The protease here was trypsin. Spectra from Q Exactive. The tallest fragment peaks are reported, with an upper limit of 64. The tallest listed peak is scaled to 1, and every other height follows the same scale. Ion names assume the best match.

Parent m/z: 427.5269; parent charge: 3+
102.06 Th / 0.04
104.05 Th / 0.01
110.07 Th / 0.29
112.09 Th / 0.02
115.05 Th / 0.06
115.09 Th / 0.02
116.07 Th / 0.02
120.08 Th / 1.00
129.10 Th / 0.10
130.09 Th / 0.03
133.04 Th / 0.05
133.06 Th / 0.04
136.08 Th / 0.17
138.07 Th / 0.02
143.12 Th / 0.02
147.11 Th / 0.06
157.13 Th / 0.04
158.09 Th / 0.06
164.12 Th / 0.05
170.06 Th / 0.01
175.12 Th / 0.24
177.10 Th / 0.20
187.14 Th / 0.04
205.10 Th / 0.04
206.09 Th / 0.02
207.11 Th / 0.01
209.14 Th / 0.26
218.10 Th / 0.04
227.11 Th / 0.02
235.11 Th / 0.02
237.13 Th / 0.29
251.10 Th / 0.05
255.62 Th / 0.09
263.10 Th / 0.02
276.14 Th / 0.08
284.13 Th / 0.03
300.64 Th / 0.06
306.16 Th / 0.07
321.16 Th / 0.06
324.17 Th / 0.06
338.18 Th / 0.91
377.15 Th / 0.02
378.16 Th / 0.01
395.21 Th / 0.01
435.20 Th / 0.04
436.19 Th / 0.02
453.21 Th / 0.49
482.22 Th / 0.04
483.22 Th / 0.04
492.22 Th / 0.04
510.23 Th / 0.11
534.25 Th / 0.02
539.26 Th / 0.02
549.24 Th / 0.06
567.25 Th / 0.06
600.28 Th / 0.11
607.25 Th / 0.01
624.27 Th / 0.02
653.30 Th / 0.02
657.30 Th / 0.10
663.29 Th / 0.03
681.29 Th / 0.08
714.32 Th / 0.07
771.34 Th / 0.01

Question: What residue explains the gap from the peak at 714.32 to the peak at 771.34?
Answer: The separation is 57.02, consistent with glycine (G) at residue mass 57.02.

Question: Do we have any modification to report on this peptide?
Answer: No reportable modification.

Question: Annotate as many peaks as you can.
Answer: {"175.12": "y1", "338.18": "y2", "600.28": "y4", "300.64": "y4^2+", "657.30": "y5", "714.32": "y6", "771.34": "y7", "237.13": "b2", "324.17": "b3", "453.21": "b4", "227.11": "b4^2+", "510.23": "b5", "255.62": "b5^2+", "567.25": "b6", "284.13": "b6^2+", "624.27": "b7", "681.29": "b8", "158.09": "y1-NH3", "321.16": "y2-NH3", "306.16": "b3-H2O", "435.20": "b4-H2O", "218.10": "b4-H2O^2+", "492.22": "b5-H2O", "549.24": "b6-H2O", "663.29": "b8-H2O", "209.14": "a2", "539.26": "a6", "653.30": "a8", "115.05": "int GG", "177.10": "int GF-CO", "205.10": "int GF", "235.11": "int FD-CO", "263.10": "int FD", "102.06": "imm(E)", "110.07": "imm(H)", "112.09": "imm(R-NH3)", "120.08": "imm(F)", "136.08": "imm(Y)"}

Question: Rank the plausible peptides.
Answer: {"HVSEGGGGFDYR": "99%"}

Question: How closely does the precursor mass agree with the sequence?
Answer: The calculated m/z equals 427.5267; accordingly, the error equals +0.6 ppm.

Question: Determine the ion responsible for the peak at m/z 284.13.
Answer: The ion observed at m/z 284.13 is b6^2+. It represents the first 6 residues (HVSEGG), charge 2+.